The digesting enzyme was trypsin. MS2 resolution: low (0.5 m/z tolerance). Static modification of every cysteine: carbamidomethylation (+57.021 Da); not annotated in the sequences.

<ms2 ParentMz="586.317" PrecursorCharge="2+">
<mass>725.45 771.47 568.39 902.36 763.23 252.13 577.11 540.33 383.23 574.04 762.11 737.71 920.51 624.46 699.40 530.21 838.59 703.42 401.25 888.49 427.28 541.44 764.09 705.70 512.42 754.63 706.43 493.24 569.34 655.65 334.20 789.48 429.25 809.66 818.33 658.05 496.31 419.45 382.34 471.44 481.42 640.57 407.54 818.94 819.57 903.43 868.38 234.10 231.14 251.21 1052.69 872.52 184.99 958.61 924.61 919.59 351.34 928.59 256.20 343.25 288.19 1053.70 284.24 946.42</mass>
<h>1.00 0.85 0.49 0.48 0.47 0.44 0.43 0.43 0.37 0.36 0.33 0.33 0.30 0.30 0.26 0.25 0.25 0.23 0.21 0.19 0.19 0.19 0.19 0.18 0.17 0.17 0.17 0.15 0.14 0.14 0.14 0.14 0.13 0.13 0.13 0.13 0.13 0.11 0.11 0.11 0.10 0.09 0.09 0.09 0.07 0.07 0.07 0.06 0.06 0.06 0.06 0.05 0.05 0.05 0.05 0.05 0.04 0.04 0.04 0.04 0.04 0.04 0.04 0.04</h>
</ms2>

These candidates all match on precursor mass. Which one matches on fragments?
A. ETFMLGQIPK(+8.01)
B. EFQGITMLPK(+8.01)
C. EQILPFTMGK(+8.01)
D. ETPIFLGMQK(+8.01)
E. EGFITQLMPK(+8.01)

It is E, EGFITQLMPK(+8.01).

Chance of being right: 99%
Identified fragments: {"252.13": "y2", "334.20": "b3", "383.23": "y3", "429.25": "b4-H2O", "493.24": "y8^2", "496.31": "y4", "530.21": "b5-H2O", "577.11": "precursor-H2O^2", "624.46": "y5", "725.45": "y6", "771.47": "b7-H2O", "789.48": "b7", "838.59": "y7", "920.51": "b8"}